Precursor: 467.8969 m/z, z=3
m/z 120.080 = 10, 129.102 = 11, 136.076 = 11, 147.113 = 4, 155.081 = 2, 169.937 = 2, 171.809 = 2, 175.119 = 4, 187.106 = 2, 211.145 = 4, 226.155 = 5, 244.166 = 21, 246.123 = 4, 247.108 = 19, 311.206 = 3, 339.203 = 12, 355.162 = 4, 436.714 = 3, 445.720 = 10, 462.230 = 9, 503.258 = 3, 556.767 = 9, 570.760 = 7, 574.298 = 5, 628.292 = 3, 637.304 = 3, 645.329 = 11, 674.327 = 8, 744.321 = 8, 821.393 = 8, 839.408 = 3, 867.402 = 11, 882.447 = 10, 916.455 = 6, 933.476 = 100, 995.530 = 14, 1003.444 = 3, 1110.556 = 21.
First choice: QYDITDREHPK
Estimated confidence: 99%
Mods: none
Molecular formula: C60H92N18O21
Calculated mass: 1400.6684 Da
Bonds covered: 5 of 10
From protein: Methanethiol oxidase (LOC113496966, A0A7E5VV14)
Protein's organism: Trichoplusia ni
Precursor neutral mass: 1400.669 Da
Order not fixed by the main ion series: Q1-Y2, T5-H9
Annotation: 129.102 is y1-H2O; 136.076 is Imm-Y; 147.113 is y1; 226.155 is y2-H2O; 244.166 is y2; 570.760 is b9-H2O²⁺; 628.292 is b10²⁺; 882.447 is y7; 995.530 is y8; 1003.444 is b8-H2O; 1110.556 is y9

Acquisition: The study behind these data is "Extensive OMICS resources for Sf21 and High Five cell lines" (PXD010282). Organisms in this study: Spodoptera frugiperda and Trichoplusia ni. Sample conditions: strain: High Five; material: cells; extract: tryptic peptides, high pH reversed-phase prefractionated; method: MaxQuant Andromeda peak list, HCD FTMS. The digest was prepared with trypsin. Where isotope peaks gave a fragment's charge, it was converted to its singly charged m/z.